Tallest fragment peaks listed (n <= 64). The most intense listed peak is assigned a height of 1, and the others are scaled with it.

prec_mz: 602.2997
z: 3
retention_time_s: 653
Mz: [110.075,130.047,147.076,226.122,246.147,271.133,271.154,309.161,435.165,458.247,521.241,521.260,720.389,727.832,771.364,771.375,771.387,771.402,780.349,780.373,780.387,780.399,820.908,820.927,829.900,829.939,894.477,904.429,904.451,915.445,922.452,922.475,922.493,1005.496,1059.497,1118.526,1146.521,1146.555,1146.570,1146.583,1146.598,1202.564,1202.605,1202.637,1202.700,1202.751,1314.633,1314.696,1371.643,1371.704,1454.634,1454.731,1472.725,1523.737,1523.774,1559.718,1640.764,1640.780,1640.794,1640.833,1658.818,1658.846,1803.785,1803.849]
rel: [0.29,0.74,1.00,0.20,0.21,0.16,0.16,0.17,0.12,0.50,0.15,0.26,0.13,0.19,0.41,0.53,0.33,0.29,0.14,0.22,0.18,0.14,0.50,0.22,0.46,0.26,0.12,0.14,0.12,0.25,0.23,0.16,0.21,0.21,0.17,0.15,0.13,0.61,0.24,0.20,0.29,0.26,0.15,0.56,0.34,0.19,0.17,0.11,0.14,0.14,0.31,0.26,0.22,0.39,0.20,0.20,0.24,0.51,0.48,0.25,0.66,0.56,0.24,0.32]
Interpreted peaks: {"147.076": "y1", "130.047": "y1-17", "1658.818": "b16", "1146.555": "b10", "771.375": "b15-18^2+", "820.908": "b16-18^2+", "458.247": "b4", "1640.794": "b16-18", "829.900": "b16^2+", "521.260": "b9-18^2+", "1454.731": "b14-18", "922.452": "b8", "780.373": "b15^2+", "1472.725": "b14", "246.147": "y2", "226.122": "b2-18", "1559.718": "b15", "727.832": "b14-18^2+", "1314.633": "b12", "1059.497": "b9", "1371.643": "b13", "720.389": "b6", "894.477": "a8", "904.451": "b8-18"}
Hits:
1) SRVDVYTTHSPAGTSVQ, 0.99
Calculated monoisotopic mass: 1803.8751 Da
Backbone bonds with an ion: 10 of 16
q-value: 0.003
Source protein: Lysosomal acid lipase/cholesteryl ester hydrolase (LIPA, P38571)
Location: 275-291
Species: Homo sapiens

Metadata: Sampled organism(s): Homo sapiens. Conditions of this sample: run type: fraction series; strain: IHW09052; material: HLA-homozygous B lymphoblastoid cells; medium: RPMI with 15% fetal bovine serum and sodium pyruvate; extract: HLA-DQ-bound peptides (SPVL3 antibody affinity eluate); fraction: RP-HPLC fraction 17. Enzyme field: none; sample not digested. Mass spectrometer: TripleTOF 5600.